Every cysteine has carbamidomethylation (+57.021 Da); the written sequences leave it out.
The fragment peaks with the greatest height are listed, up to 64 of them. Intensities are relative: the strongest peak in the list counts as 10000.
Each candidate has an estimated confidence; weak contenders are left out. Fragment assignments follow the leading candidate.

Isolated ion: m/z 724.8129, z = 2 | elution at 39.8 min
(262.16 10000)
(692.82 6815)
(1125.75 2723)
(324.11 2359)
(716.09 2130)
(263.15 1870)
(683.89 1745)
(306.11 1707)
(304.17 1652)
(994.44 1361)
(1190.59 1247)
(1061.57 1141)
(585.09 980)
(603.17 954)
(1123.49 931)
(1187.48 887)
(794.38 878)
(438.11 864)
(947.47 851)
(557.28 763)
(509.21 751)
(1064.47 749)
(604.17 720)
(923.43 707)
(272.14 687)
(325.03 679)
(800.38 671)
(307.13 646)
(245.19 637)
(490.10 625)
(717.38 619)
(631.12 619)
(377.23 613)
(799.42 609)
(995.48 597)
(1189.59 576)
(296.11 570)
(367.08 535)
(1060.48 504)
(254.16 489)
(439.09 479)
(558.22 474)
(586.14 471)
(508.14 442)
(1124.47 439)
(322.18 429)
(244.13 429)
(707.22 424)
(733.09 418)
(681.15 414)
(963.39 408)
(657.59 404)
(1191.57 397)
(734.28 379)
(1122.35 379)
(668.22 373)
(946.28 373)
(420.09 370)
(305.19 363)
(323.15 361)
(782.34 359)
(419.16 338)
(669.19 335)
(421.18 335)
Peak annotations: a2 (296.11), y2 (304.17), b2-H2O (306.11), b2 (324.11), y3 (419.16), b3-NH3 (438.11), b4-H2O (508.14), precursor-H2O(2+) (716.09), y6 (794.38), y7 (923.43), y8 (994.44), y8 iso1 (995.48)
Best match: YCMAEYIVDER
Estimated confidence: 99%
Other candidates: -
Modifications: only the fixed ones | Molecular formula: C62H93N15O21S2 | Explained intensity: 21% | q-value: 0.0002 | Taxon: Bacillus subtilis | Neutral mass: 1447.611 Da | Residues the ladder does not order: Y1-C2, Y6-V8, E10-R11

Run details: Species: Bacillus subtilis subsp. subtilis NCIB 3610 = ATCC 6051 = DSM 10. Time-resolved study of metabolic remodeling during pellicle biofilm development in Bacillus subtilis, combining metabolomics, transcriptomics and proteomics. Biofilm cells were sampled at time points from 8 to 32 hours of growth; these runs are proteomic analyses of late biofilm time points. Sample conditions: strain: NCIB 3610; material: pellicle biofilm cells; time: 32 h. The digest was prepared with trypsin. The fragments were produced by HCD. Fragment tolerance: 0.5 m/z.